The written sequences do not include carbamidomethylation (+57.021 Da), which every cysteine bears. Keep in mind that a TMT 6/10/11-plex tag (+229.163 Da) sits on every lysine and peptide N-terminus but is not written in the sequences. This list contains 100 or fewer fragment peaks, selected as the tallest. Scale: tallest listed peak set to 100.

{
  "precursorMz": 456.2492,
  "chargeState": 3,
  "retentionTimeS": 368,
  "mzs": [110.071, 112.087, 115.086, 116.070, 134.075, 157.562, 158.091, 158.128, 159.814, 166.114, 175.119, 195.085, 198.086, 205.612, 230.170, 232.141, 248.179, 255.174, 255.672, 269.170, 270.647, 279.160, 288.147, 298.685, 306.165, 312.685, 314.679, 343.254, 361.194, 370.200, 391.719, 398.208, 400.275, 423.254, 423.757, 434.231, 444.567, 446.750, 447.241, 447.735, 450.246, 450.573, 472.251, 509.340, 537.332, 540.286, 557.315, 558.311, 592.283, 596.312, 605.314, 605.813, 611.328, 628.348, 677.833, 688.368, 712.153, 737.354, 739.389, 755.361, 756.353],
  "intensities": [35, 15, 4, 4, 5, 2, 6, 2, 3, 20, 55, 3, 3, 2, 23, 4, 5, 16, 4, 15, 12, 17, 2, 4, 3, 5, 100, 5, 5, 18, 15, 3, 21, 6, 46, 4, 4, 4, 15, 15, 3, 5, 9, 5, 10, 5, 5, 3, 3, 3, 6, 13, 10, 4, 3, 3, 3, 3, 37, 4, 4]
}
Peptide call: LGHSDAPERR
Certainty: 0.99
Other candidates: none found
Mods: only the fixed ones
Formula: C54[13C]4H96N19[15N]O18
Calculated monoisotopic mass: 1365.7316 Da
Explained intensity: 66%
Bonds covered: 8 of 9
Precursor neutral mass: 1365.726 Da
Order not fixed by the main ion series: P7-E8
Peak identities:
- immonium H, 110.07
- immonium R-NH3, 112.09
- y1-NH3, 158.09
- y2++, 166.11
- y1, 175.12
- internal GH, 195.09
- cleaved tag, 230.17
- b3++, 269.17
- y4-NH3++, 270.65
- y4++, 279.16
- y5-NH3++, 306.17
- b4++, 312.69
- y5++, 314.68
- b1, 343.25
- b5-H2O++, 361.19
- b5++, 370.20
- b2, 400.28
- precursor-H2O+++, 450.25
- precursor-NH3+++, 450.57
- a3, 509.34
- b3, 537.33
- y4-NH3, 540.29
- y4, 557.32
- y5-NH3, 611.33
- y5, 628.35
- b5, 739.39

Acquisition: Source organism: Qipengyuania flava. The study asks how the cold-seep bacterium Erythrobacter flavus 21-3, which lacks the Sox complex, oxidises thiosulfate and makes zero-valent sulfur. TMT proteomics compared cells grown in 2216E medium with or without 40 mM thiosulfate, harvested at 18 h and 36 h, in three biological replicates. Candidate genes were then tested with knockout mutants. Proteins were cut into peptides with trypsin. Fragmentation: HCD; instrument: Q Exactive Plus.